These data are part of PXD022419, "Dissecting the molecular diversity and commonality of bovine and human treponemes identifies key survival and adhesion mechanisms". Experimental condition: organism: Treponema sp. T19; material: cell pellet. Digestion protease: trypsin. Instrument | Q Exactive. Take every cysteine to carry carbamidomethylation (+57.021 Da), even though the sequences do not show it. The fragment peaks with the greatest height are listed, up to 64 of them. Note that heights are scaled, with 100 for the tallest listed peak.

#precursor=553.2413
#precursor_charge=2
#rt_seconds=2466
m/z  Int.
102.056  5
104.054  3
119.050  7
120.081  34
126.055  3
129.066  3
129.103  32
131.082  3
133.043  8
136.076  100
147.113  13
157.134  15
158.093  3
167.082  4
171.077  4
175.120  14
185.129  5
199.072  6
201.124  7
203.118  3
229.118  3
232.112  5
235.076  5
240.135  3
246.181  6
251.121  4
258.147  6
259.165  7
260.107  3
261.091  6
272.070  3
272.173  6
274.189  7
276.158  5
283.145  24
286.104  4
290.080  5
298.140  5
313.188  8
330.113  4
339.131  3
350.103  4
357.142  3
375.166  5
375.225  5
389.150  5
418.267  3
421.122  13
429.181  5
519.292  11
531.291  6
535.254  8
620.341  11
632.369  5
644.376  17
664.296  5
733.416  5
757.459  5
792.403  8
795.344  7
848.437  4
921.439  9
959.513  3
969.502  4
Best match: YFMECVEK
Probability: 0.99
Chemical formula: C49H72N10O15S2; Calculated mass: 1104.4620 Da; Precursor mass error: +5.5 ppm; Share of listed intensity explained: 50%; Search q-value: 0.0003; Protein: Guanylate cyclase domain-containing protein (HMPREF9195_00536, A0AA87NSV4); Location: 749-756; Observed mass: 1104.468 Da
What each peak is: 102.056 is imm(E); 104.054 is imm(M); 120.081 is imm(F); 129.103 is y(1)-H2O; 133.043 is imm(C(cam)); 136.076 is imm(Y); 147.113 is y(1); 258.147 is y(2)-H2O; 276.158 is y(2); 283.145 is a(2); 375.225 is y(3); 389.150 is ECV internal; 421.122 is MEC internal; 535.254 is y(4); 664.296 is y(5); 795.344 is y(6)
Probably mixed in: M(+15.99)SDILQEVR, 2+, precursor 553.78. Ions: 175.120 is y(1); 235.076 is b(2); 274.189 is y(2); 350.103 is b(3); 531.291 is y(4); 644.376 is y(5); 757.459 is y(6); 959.513 is y(8)